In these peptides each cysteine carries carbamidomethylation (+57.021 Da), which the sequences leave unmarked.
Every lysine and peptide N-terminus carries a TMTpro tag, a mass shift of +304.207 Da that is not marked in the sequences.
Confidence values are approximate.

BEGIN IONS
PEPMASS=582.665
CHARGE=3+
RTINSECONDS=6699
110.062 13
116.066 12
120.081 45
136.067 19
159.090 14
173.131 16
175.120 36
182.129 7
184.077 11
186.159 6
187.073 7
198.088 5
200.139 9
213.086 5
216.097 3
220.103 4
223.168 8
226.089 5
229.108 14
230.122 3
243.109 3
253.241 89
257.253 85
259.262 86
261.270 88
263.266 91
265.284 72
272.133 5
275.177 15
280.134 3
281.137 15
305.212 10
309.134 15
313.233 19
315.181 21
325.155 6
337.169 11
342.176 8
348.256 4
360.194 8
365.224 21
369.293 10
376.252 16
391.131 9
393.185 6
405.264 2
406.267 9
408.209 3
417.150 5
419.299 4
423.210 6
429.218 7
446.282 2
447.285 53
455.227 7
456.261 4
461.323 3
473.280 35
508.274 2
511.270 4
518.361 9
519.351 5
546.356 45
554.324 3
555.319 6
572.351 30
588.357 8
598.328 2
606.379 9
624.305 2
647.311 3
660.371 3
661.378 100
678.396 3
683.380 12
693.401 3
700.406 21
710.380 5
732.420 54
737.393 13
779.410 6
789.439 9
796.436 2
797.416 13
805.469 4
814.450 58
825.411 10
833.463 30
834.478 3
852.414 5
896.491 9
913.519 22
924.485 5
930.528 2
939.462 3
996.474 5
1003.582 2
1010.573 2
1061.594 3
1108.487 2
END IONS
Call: AAVDATVNQVLANR
Probability correct: 99%
Formula: C68[13C]7H129N21[15N]2O24 | Calculated mass: 1744.9756 Da | Matched intensity: 36% | Cleavages seen: 12 of 13 | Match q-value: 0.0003 | Specificity: one end was not made by the enzyme
Ions assigned: [(175.120, "y1"), (272.133, "y2-NH3"), (305.212, "whole tag"), (342.176, "int. VNQ"), (348.256, "a1"), (360.194, "y3"), (376.252, "b1"), (419.299, "a2"), (447.285, "b2"), (456.261, "y4-NH3"), (473.280, "y4"), (518.361, "a3"), (546.356, "b3"), (555.319, "y5-NH3"), (572.351, "y5"), (661.378, "b4"), (683.380, "y6-NH3"), (700.406, "y6"), (732.420, "b5"), (797.416, "y7-NH3"), (805.469, "a6"), (814.450, "y7"), (833.463, "b6"), (896.491, "y8-NH3"), (913.519, "y8")]

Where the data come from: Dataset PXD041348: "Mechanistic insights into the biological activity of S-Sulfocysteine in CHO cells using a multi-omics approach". The sample was obtained from Cricetulus griseus. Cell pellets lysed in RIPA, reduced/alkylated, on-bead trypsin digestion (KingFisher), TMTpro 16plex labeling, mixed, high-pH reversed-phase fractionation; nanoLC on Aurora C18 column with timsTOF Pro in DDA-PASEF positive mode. Sample conditions: run type: fraction series; strain: CHO-K1 GS; material: cells; extract: tryptic peptides, high pH reversed-phase fraction; fraction: fraction 3. Proteins were proteolysed with trypsin. Instrument = timsTOF Pro.